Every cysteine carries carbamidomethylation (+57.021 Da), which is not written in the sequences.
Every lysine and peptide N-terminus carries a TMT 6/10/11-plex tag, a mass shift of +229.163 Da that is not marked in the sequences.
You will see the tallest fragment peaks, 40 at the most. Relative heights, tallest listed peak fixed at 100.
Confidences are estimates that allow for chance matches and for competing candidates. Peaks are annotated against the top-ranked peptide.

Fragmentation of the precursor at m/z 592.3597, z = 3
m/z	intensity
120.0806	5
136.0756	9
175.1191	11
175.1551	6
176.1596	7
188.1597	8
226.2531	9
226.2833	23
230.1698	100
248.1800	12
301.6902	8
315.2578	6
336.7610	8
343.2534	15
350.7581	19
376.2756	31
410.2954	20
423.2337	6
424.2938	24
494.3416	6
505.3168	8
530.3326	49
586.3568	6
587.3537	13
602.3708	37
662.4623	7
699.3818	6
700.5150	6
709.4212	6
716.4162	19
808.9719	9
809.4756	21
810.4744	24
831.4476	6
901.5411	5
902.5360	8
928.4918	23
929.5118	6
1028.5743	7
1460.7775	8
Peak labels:
m/z 120.0806: imm(F)
m/z 230.1698: cleaved tag
m/z 301.6902: y3²⁺
m/z 315.2578: a1
m/z 343.2534: b1
m/z 350.7581: b2²⁺
m/z 376.2756: y1
m/z 424.2938: b3²⁺
m/z 505.3168: y2
m/z 530.3326: b5²⁺
m/z 586.3568: precursor-H2O³⁺
m/z 587.3537: b6²⁺
m/z 602.3708: y3
m/z 699.3818: y4-NH3
m/z 700.5150: b2
m/z 716.4162: y4
m/z 831.4476: y5
m/z 928.4918: y6
Match: IKFPDNPEK (prob. 0.99)
PTMs: only the fixed ones
Chemical formula: C74[13C]12H138N15[15N]3O21
Calculated monoisotopic mass: 1774.0598 Da
Explained intensity: 63%
Cleavages seen: 8 of 8
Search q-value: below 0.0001
From protein: Beta-catenin-like protein 1 (CTNNBL1, Q8WYA6)
Order taken from the database: none

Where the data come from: The sample under study is from Homo sapiens. Proteolytic enzyme: trypsin. Precursors were fragmented using HCD; instrument: Orbitrap Fusion.